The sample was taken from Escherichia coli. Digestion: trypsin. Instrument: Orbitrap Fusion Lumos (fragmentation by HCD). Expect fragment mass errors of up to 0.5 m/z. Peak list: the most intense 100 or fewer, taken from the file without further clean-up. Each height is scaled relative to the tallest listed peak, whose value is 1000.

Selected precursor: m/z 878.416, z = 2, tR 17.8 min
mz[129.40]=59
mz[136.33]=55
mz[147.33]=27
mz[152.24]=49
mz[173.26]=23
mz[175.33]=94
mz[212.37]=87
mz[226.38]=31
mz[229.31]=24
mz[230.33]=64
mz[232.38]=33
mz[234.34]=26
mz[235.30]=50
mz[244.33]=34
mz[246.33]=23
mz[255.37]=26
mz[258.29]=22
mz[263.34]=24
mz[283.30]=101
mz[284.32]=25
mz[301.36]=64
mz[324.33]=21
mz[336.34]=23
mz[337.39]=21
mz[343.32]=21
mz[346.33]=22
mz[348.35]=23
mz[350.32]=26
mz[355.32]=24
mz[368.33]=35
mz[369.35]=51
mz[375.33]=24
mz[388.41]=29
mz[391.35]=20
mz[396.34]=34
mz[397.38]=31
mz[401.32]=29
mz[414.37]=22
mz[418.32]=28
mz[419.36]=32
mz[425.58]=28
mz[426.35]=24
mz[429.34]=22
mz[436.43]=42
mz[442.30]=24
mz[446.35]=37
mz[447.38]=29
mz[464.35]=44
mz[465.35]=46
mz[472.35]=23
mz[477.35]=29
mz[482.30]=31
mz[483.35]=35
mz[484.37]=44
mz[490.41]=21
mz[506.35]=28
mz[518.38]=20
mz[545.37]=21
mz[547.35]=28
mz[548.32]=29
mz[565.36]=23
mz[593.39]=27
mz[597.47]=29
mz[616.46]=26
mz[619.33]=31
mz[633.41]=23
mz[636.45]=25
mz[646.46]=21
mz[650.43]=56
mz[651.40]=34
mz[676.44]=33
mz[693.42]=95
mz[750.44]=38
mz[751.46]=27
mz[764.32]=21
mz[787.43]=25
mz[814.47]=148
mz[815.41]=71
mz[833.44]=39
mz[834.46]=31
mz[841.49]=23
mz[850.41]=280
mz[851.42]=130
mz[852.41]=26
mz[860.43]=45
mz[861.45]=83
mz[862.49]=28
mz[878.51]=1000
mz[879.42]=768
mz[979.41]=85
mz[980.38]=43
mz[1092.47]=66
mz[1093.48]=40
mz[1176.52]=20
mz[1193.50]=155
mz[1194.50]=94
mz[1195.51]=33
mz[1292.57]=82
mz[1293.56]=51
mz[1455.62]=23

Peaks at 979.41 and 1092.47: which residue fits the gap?
The difference is 113.06, which corresponds to leucine or isoleucine (L/I), residue mass 113.08.

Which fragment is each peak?
850.41 (y7), 1193.50 (y10), 814.47 (y14(2+)), 851.42 (y7 iso1), 283.30 (b4-H2O), 1194.50 (y10 iso1), 175.33 (y1), 212.37 (b3-H2O), 979.41 (y8), 1292.57 (y11), 1092.47 (y9), 230.33 (b3), 301.36 (b4), 136.33 (Y immonium), 1293.56 (y11 iso1), 369.35 (y3), 464.35 (b5), 980.38 (y8 iso1), 436.43 (a5), 1093.48 (y9 iso1), 833.44 (y7-NH3), 446.35 (b5-H2O), 232.38 (y2), 597.47 (y10(2+)), 506.35 (y4), 593.39 (y5), 636.45 (a7), 1455.62 (y12), 764.32 (y13(2+)), 545.37 (b6-H2O), 646.46 (b7-H2O), 490.41 (y8(2+)), 1176.52 (y10-NH3)

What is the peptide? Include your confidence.
GATAYVTLEPC(cam)SHHGR (confidence 0.99)

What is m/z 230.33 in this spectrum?
m/z 230.33, ion b3, the first 3 residues (GAT), charge 1+.